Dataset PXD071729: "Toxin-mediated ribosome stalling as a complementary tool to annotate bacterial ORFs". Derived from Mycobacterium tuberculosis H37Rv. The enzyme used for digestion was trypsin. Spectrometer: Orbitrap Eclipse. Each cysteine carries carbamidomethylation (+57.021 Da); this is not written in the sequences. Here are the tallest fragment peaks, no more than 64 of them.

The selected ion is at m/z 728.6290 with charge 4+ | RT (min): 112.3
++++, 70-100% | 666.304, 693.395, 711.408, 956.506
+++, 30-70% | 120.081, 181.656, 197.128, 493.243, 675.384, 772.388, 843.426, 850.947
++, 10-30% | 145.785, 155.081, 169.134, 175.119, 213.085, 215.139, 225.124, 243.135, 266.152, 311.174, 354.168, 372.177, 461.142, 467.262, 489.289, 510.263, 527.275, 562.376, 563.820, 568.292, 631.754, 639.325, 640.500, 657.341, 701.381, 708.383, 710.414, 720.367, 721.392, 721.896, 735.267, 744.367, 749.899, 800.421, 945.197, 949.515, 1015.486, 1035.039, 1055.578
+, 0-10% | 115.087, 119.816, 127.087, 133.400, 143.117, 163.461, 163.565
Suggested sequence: QAPNVFSVDGPVTTGPVW(+3.99)VLAGFGAQHR
Estimated confidence: fairly high
Mods: oxidation to kynurenine on W18; Chemical formula: C132H199N37O38; Theoretical neutral mass: 2910.4777 Da; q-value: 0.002; Source protein: Polyketide synthase Pks13 (pks13, I6X8D2); Position in protein: 697-724; Order not fixed by the main ion series: Q1-V5, D9-G10, P11-V12, P16-W18, L20-A21, G22-F23, G24-H27
Peak annotations:
m/z 120.08: imm F
m/z 175.12: y1
m/z 311.17: int PNV
m/z 493.24: b5-NH3
m/z 510.26: b5
m/z 568.29: y5
m/z 639.33: b6-H2O
m/z 657.34: b6
m/z 721.39: y13²⁺
m/z 721.90: y13²⁺+i
m/z 744.37: b7
m/z 749.90: y14²⁺
m/z 772.39: y7
m/z 800.42: y15²⁺
m/z 843.43: b8
m/z 850.95: y16²⁺
m/z 956.51: y9
m/z 1015.49: b10
m/z 1035.04: y20²⁺
m/z 1055.58: y10